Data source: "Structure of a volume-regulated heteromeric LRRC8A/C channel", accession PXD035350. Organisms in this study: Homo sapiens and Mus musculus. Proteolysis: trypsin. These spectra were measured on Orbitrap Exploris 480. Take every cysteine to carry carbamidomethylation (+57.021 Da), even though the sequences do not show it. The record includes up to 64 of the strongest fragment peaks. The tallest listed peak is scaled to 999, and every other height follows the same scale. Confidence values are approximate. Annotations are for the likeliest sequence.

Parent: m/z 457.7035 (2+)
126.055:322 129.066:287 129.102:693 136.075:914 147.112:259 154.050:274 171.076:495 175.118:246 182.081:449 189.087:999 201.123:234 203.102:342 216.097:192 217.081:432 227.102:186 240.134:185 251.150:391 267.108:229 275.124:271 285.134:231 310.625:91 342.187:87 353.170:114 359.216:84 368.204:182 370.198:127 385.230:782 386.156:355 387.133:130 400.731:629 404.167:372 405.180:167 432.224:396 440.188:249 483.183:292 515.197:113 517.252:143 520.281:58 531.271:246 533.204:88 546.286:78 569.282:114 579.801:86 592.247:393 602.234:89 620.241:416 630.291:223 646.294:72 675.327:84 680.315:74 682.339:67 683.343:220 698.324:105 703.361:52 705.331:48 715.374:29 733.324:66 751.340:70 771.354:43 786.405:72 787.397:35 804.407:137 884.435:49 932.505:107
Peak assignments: 182.08 y1 +Y, 432.22 y3 +HL, 569.28 y4 +H, 698.32 y5 +E, 217.08 b2 +SE, 483.18 b4 +EH, 620.24 b5 +H, 310.63 b5 2+, 733.32 b6 +L, 680.32 y5-H2O, 405.18 y6-H2O 2+, 602.23 b5-H2O, 189.09 a2, 592.25 a5, 705.33 a6, 386.16 int. EHH-H2O, 404.17 int. EHH, 517.25 int. EHHL, 136.08 immonium Y
Assignment: SEEHHLY (95%)
Formula: C40H55N11O14
Precursor error: -0.6 ppm
Bond coverage: 5 of 6
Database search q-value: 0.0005
Peptide ends: one end was not made by the enzyme
Residues whose order the peaks leave open: S1-E2